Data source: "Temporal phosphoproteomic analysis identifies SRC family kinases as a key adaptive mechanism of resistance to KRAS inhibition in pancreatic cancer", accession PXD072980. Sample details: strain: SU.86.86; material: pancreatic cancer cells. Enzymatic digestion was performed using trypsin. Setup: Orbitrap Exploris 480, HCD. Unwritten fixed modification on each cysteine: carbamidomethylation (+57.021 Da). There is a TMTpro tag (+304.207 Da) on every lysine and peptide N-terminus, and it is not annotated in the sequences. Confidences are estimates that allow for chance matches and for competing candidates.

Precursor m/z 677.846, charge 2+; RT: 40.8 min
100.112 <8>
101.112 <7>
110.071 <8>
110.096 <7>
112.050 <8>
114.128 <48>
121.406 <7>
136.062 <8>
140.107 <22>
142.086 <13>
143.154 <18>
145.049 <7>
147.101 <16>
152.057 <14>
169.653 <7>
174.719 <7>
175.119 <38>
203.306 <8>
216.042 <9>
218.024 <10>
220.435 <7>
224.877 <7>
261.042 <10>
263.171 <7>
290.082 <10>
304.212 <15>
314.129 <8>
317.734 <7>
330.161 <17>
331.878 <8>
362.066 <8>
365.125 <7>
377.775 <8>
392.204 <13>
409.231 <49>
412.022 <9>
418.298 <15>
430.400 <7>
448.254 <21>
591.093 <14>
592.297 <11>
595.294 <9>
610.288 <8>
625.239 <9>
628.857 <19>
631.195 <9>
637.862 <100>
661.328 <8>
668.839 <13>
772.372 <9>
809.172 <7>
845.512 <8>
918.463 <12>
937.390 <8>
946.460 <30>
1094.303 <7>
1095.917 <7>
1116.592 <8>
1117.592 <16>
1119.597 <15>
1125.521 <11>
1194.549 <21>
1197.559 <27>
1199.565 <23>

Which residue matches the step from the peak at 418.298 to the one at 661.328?
Difference 243.030, in line with tyrosine (Y) with phosphorylation (residue mass 243.030).

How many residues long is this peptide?
Its length is 8 residues.

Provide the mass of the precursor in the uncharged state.
The calculation (m/z − 1.00728) × 2 returns 1353.677 Da.

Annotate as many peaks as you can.
175.12 y1 +R
409.23 y3 +PH
595.29 y5 +GE
937.39 y7 +Y[Phospho]V
418.30 b1 +L
661.33 b2 +Y[Phospho]
946.46 b5 +VGE
392.20 y3-NH3
918.46 a5
628.86 precursor-H3PO4^2
668.84 precursor-H2O^2
110.07 immonium H
216.04 immonium Y(ph)

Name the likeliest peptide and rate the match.
LY[Phospho]VGEPHR (confident)

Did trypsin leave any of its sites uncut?
No missed cleavages.

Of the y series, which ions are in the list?
y1, y3, y5 and y7.

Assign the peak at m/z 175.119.
The peak at m/z 175.119 is y1: the last residue (R), charge 1+.